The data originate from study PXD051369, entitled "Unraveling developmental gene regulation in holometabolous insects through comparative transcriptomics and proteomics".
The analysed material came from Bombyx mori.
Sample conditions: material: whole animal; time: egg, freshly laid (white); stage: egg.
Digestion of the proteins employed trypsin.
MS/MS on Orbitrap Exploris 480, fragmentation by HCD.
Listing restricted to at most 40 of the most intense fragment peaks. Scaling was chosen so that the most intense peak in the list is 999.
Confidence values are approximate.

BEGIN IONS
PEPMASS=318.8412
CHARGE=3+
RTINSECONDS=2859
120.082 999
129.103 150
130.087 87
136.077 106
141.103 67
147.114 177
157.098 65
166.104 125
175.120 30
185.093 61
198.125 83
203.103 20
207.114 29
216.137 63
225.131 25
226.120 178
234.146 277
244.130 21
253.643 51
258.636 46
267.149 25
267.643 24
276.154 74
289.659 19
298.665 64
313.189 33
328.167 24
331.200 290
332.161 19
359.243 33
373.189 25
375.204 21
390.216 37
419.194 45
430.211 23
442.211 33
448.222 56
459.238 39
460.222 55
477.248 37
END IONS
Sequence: GK(+57.02)FSFPSK (toss-up, 40%); alternatively (+57.02)-GKFSFPSK (long shot, 35%)
Peaks accounted for, assuming the first: 120.082 (immonium F); 129.103 (y1-H2O); 130.087 (y1-NH3); 147.114 (y1); 157.098 (y3-H2O++); 166.104 (y3++); 185.093 (int. PS); 216.137 (y2-H2O); 226.120 (b2-NH3); 234.146 (y2); 313.189 (y3-H2O); 331.200 (y3); 332.161 (int. SFP); 373.189 (b3-NH3); 390.216 (b3); 419.194 (int. SFPS); 459.238 (b4-H2O); 460.222 (b4-NH3); 477.248 (b4)